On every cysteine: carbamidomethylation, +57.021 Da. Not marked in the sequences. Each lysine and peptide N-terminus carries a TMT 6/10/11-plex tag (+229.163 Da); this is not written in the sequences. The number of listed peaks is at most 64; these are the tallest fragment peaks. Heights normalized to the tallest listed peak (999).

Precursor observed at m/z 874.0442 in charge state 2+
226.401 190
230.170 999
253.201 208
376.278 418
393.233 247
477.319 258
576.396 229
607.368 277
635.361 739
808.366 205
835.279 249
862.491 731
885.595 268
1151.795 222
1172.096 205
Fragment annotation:
230.170 → cleaved tag
376.278 → y1
393.233 → b1
477.319 → y2
576.396 → y3
607.368 → a3
635.361 → b3
862.491 → b5
885.595 → y6
Possible sequences:
* YLEINPLVVTK, 0.99
PTMs: only the fixed ones; Elemental formula: C77[13C]8H141N15[15N]2O21; Matched intensity: 77%; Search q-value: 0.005; Protein match: ATP-citrate synthase (ACLY, P53396); Location: 199-209; Termini: one end was not made by the enzyme; Stretches of unproven order: L2-E3, I4-N5, P6-V8

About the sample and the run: Taxon: Homo sapiens. Experimental condition: material: lysate mix of HEK293, K-562, HepG2 cells and placenta; method: kinobeads pull-down, TMT labelled. Enzymatic digestion was performed using trypsin.